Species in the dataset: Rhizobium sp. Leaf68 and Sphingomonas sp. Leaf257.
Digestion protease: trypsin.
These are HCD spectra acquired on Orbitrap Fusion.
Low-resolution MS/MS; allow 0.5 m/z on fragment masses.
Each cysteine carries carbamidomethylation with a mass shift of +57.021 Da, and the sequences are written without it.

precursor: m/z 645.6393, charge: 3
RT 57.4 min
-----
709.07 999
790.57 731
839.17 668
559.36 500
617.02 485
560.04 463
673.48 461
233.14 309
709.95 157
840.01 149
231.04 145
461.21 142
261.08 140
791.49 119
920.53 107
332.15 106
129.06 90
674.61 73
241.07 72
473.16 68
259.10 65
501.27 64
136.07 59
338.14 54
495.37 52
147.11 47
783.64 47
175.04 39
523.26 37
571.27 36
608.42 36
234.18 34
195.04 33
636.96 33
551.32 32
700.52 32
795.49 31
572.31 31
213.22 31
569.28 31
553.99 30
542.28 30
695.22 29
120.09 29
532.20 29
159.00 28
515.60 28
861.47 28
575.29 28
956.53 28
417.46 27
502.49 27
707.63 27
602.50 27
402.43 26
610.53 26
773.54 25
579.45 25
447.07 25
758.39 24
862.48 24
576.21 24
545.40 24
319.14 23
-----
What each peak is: {"y1": 175.04, "y3": 319.14, "y5": 461.21, "y8^2+": 402.43, "y9^2+": 495.37, "y10^2+": 559.36, "y11^2+": 617.02, "y12^2+": 673.48, "y13^2+": 709.07, "y14^2+": 790.57, "y15^2+": 839.17, "b2": 259.10, "b13^2+": 773.54, "b2-18": 241.07, "b3-18": 338.14, "b4-18": 501.27, "a2 or y5^2+": 231.04, "imm Y": 136.07, "imm W": 159.00}
Sequence: EEPYAIDQWRADAASGR, secure
Modified residues: none | Molecular formula: C83H123N25O29 | Calculated mass: 1933.8919 Da | Backbone bonds with an ion: 12 of 16 | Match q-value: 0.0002